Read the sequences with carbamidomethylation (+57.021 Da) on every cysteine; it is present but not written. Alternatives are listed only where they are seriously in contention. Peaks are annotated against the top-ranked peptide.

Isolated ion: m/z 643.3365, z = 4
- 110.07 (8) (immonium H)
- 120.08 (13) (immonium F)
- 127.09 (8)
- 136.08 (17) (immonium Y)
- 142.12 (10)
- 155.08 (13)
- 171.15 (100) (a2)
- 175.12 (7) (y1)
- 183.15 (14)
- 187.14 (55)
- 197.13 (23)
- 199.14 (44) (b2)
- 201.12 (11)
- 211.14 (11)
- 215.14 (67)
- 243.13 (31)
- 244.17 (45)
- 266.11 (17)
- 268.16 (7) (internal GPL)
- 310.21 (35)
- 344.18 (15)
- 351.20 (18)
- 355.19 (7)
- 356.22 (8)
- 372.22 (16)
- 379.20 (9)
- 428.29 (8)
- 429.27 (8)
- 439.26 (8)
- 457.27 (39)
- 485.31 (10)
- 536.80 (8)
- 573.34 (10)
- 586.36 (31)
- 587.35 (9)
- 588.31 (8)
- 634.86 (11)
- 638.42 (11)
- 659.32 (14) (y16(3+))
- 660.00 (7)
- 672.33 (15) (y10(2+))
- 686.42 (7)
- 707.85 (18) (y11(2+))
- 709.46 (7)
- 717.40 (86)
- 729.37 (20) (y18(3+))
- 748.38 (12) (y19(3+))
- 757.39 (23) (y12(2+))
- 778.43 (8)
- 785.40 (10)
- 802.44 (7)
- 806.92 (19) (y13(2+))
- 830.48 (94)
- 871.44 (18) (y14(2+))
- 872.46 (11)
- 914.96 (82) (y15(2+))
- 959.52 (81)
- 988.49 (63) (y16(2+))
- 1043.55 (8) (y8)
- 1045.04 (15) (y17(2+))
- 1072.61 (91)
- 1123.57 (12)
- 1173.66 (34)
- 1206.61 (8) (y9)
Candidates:
* VVEGPLFSEVVAHYQHFQQTVR	almost certain, 99%
Modifications: none; Molecular formula: C118H176N32O33; Theoretical neutral mass: 2569.3078 Da; Matched intensity: 33%; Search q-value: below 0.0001; Stretches of unproven order: Q15-V21
Likely co-fragmented peptide: ITLEIMTLQPK, 2+, precursor 643.87. Ions: b2 215.14, y2 244.17, y3 372.22, b4 457.27, y4 485.31, y5 586.36, y6 717.40, y7 830.48, y8 959.52, y9 1072.61, y10 1173.66

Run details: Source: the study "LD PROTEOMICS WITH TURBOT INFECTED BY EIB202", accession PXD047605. Sample from Scophthalmus maximus. Experimental condition: material: liver lipid droplets; time: 48 hours post-injection; treatment: PBS injection (control). Protease for the digest: trypsin. Data were collected with HCD fragmentation on Q Exactive HF.